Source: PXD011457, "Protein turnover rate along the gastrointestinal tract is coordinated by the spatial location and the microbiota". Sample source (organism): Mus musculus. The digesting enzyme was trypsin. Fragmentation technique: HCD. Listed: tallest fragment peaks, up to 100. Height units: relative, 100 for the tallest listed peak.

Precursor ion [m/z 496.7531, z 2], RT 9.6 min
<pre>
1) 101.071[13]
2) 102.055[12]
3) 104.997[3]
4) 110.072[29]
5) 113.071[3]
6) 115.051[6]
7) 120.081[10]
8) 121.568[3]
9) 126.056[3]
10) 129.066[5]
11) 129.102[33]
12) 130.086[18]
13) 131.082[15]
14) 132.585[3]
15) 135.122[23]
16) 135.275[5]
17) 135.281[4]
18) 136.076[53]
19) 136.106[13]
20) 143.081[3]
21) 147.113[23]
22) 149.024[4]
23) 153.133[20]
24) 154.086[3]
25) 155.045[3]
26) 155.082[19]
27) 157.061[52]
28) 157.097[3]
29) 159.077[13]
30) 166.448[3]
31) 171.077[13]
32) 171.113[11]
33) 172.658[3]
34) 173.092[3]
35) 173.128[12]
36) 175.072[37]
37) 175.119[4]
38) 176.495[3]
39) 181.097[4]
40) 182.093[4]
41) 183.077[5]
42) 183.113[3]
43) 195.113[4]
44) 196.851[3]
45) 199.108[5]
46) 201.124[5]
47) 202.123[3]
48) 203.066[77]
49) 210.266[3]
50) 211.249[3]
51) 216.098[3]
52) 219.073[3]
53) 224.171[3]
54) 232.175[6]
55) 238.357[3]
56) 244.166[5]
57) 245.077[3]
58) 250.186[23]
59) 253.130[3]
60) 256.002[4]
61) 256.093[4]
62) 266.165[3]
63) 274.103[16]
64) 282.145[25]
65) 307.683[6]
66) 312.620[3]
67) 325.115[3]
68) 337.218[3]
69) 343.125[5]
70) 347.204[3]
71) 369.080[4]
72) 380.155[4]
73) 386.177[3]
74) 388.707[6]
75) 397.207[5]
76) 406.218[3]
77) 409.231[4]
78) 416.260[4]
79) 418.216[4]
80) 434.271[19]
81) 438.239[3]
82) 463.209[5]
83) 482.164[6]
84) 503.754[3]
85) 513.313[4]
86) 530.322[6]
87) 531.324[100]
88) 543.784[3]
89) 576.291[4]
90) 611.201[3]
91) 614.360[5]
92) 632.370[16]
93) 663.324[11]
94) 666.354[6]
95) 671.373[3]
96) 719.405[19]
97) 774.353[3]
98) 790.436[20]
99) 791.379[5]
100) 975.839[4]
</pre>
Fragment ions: 531.324 = y5, 203.066 = b2, 175.072 = a2, 282.145 = internal PPS, 135.122 = y1-18, 250.186 = y2, 153.133 = y1, 790.436 = y8, 434.271 = y4, 719.405 = y7, 274.103 = b3, 632.370 = y6, 136.106 = y1-17, 307.683 = y6-18^2, 232.175 = y2-18, 343.125 = b4-18, 614.360 = y6-18, 256.093 = b3-18, 513.313 = y5-18, 416.260 = y4-18, 337.218 = y3, 266.165 = y5^2
Sequence: SDASTPPSPK(+6.02)
Reliability: 0.99
Formula: C35[13C]6H67N11O17 | Precursor error: -0.1 ppm | Share of listed intensity explained: 44% | Cleavages seen: 8 of 9 | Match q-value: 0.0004 | Protein: Calnexin (Canx, P35564) | Residues: 49-58 | Residues whose order the peaks leave open: S1-D2